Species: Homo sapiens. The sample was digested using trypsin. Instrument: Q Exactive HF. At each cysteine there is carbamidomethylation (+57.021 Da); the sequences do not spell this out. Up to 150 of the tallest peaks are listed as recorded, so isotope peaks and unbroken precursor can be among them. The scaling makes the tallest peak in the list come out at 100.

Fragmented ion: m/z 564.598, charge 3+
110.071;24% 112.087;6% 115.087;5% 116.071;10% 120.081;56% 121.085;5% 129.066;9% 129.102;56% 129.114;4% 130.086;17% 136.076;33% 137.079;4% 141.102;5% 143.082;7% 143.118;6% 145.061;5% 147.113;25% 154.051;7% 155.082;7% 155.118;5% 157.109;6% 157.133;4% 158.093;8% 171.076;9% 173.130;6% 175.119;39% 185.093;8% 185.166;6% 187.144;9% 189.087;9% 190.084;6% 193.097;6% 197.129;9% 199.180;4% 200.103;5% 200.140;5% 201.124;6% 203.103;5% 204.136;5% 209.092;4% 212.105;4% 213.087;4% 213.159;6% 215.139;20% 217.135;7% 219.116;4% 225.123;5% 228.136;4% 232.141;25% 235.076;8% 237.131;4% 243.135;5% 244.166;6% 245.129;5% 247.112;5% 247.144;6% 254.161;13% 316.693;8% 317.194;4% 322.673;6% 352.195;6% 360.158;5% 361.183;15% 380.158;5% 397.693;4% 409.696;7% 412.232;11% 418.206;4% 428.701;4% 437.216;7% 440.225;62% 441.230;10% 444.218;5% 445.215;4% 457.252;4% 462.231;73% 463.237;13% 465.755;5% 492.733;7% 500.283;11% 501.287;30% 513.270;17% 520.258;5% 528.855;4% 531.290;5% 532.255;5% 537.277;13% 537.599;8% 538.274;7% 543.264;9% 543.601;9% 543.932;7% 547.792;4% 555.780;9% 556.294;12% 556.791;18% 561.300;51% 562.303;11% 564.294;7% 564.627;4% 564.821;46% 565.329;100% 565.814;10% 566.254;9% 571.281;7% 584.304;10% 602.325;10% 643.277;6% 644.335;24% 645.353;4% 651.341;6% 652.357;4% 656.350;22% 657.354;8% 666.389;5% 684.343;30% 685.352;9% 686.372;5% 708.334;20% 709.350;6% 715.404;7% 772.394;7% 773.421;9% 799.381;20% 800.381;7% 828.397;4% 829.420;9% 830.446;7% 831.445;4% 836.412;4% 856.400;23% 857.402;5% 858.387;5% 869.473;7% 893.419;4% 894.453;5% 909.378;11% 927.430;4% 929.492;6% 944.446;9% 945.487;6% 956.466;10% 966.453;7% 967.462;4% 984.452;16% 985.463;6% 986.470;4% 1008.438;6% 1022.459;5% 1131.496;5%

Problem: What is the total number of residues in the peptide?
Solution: Its length is 15 residues.

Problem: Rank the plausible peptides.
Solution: RPGEPFN[Deamidated]GQM[Oxidation]VTEGR (very strong, 99%)

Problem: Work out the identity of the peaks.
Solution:
175.12: y1
232.14: y2
361.18: y3
462.23: y4
561.30: y5
708.33: y6
893.42: y8
1008.44: y9
254.16: b2
440.23: b4
537.28: b5
684.34: b6
799.38: b7
856.40: b8
428.70: b8++
984.45: b9
492.73: b9++
1131.50: b10
566.25: b10++
157.11: y1-H2O
158.09: y1-NH3
444.22: y4-H2O
644.34: y6-CH4SO
772.39: y7-CH4SO
409.70: y7-H2O++
829.42: y8-CH4SO
944.45: y9-CH4SO
237.13: b2-NH3
212.11: b4-NH3++
520.26: b5-NH3
966.45: b9-H2O
129.11: a1
412.23: a4
656.35: a6
828.40: a8
543.26: p-CH4SO+++
155.08: internal PG
173.13: internal VT-CO
201.12: internal VT
217.14: internal PF-CO
219.12: internal M[Oxidation]V-CO
245.13: internal PF
247.11: internal M[Oxidation]V
360.16: internal PFN[Deamidated]
112.09: R-NH3 immonium
120.08: F immonium
121.09: F immonium 13C
441.23: b4 13C
463.24: y4 13C
543.60: p-CH4SO+++ 13C
543.93: p-CH4SO+++ 13C2
562.30: y5 13C
657.35: a6 13C
685.35: b6 13C
800.38: b7 13C
857.40: b8 13C
967.46: b9-H2O 13C
985.46: b9 13C
986.47: b9 13C2

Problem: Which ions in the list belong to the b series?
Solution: b2, b4, b5, b6, b7, b8, b9 and b10.

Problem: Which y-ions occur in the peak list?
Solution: y1, y2, y3, y4, y5, y6, y8 and y9.

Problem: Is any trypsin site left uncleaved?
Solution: Count: 0.

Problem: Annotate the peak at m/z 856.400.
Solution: The ion observed at m/z 856.400 is b8. It represents the first 8 residues (RPGEPFNG), charge 1+.